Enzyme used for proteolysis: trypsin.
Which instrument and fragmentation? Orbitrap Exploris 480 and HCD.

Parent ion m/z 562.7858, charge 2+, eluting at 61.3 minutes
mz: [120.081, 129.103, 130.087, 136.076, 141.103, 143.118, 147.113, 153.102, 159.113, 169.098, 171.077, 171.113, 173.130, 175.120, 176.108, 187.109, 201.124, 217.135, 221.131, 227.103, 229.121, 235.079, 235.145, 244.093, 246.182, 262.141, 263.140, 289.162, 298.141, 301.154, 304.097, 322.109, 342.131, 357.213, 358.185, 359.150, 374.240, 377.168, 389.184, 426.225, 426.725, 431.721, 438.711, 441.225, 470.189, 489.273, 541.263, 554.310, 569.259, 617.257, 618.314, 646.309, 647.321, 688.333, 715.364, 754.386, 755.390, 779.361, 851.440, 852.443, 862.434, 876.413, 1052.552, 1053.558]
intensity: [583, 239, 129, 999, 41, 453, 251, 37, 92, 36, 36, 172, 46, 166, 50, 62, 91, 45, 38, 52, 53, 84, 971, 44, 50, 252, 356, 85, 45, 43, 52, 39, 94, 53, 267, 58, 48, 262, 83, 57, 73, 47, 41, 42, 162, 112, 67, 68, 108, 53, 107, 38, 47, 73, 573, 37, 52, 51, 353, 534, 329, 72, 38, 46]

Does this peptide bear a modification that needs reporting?
None to report.

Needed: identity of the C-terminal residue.
Lysine, symbol K.

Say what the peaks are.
[(136.076, "imm. Y"), (235.145, "a2"), (120.081, "imm. F"), (715.364, "y6"), (263.140, "b2"), (862.434, "y7"), (358.185, "y6²⁺"), (147.113, "y1"), (129.103, "y1-H2O"), (470.189, "PEDQ internal"), (130.087, "y1-NH3"), (489.273, "y4"), (569.259, "PEDQV internal"), (618.314, "y5"), (342.131, "PED internal"), (357.213, "y3-NH3"), (227.103, "PE internal"), (246.182, "y2"), (374.240, "y3"), (431.721, "y7²⁺"), (244.093, "DQ internal")]

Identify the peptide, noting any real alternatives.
{"YVFPEDQVK": "99%"}
Probably co-isolated: GIVESM(ox)SIPAEIHER (3+, m/z 561.95): b2 171.113, y1 175.120, y3 441.225, y4 554.310, y6 754.386, y7 851.440